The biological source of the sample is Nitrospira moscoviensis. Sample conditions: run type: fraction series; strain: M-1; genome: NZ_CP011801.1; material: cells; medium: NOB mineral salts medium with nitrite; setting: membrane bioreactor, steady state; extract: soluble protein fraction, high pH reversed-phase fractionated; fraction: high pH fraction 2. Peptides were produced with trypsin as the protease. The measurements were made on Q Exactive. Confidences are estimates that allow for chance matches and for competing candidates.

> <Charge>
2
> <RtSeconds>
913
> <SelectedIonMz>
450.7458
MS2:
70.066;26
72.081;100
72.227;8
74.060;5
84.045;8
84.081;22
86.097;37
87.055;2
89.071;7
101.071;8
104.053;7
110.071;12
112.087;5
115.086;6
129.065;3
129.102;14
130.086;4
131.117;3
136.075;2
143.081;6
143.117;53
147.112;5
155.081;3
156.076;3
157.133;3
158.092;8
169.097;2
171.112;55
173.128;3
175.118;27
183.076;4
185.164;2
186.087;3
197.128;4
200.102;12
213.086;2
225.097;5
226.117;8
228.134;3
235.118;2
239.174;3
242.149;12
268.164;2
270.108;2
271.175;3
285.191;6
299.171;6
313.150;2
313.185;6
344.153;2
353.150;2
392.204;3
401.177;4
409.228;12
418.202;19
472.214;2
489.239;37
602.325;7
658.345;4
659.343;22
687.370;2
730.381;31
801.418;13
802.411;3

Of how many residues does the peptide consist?
Length: 10 residues.

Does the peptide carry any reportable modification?
The answer is no.

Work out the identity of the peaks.
y1: 175.118
y4: 418.202
y5: 489.239
y6: 602.325
y7: 659.343
y8: 730.381
y9: 801.418
b2: 171.112
b3: 242.149
b4: 299.171
y1-NH3: 158.092
y3-NH3: 344.153
y4-NH3: 401.177
y5-NH3: 472.214
y9-H2O(2+): 392.204
a2: 143.117
a4: 271.175
AG-CO internal: 101.071
AA-CO internal: 115.086
AG internal: 129.065
AA internal: 143.081
AGG internal: 186.087
AAG internal: 200.102
AAGL internal: 313.185
Imm-V: 72.081
Imm-E-H2O: 84.045
Imm-L/I: 86.097
Imm-R-NH3: 112.087

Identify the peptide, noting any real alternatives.
  VAAGLAGGER	secure

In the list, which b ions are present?
b2, b3 and b4.